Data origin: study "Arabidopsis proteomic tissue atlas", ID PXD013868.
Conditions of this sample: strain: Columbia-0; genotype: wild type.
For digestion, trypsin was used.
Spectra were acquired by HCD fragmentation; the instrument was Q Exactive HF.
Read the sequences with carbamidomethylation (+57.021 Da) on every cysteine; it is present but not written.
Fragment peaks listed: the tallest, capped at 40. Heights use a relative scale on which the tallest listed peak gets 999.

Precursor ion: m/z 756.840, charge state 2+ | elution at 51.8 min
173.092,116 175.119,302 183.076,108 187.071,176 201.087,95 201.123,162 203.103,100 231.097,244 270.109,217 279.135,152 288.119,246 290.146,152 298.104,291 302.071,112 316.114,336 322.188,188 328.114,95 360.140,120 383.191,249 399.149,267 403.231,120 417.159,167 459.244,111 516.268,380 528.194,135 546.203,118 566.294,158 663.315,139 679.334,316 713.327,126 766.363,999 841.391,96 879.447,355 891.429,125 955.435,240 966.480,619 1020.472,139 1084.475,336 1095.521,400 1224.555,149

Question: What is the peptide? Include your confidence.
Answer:
1) EADIENQM(ox)YLDR | highly likely, 90%

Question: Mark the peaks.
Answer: {"b(3)": 316.114, "y(8)": 1084.475, "y(1)": 175.119, "b(3)-H2O": 298.104, "a(3)": 288.119, "y(7)": 955.435, "y(4)": 566.294, "y(2)": 290.146, "y(8)-CH4SO": 1020.472, "y(5)": 713.327, "y(7)-CH4SO": 891.429, "y(3)": 403.231, "a(2)": 173.092, "b(2)-H2O": 183.076, "y(6)": 841.391, "b(2)": 201.087}
Probably co-isolated: ADTEESISYGHFR [z=2] - b(2) 187.071, y(2) 322.188, b(4) 417.159, y(3) 459.244, y(4) 516.268, b(5) 546.203, y(5) 679.334, y(6) 766.363, y(7) 879.447, y(8) 966.480, y(9) 1095.521